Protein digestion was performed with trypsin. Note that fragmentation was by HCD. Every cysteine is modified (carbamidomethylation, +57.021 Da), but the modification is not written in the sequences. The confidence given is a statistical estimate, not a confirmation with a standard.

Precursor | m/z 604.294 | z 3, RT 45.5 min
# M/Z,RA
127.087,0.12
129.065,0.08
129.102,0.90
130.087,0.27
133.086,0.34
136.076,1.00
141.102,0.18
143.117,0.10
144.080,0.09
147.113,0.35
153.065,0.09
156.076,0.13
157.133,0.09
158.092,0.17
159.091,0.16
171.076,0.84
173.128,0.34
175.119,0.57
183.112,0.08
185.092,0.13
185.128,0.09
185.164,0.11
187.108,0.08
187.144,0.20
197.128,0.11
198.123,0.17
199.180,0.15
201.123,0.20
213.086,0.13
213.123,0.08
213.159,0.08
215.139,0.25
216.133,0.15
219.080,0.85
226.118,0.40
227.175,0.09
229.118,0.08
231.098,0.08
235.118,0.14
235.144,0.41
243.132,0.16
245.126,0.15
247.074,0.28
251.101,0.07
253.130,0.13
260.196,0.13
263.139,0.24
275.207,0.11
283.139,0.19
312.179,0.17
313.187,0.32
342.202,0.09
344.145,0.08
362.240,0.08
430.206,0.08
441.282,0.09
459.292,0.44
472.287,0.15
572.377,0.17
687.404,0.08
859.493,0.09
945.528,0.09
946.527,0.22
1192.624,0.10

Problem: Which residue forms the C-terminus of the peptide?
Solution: Lysine, K.

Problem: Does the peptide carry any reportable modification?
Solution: No, none to report.

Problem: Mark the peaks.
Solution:
mz,ion
147.113,y1
275.207,y2
362.240,y3
459.292,y4
572.377,y5
687.404,y6
859.493,y8
1192.624,y11
247.074,b2
129.102,y1-H2O
130.087,y1-NH3
441.282,y4-H2O
219.080,a2
283.139,internal PQG
313.187,internal PSK
430.206,internal FPQG

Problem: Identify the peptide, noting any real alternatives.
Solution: DMFPQGFETADLPSKK (confidence 0.99)

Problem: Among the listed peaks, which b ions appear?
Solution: b2.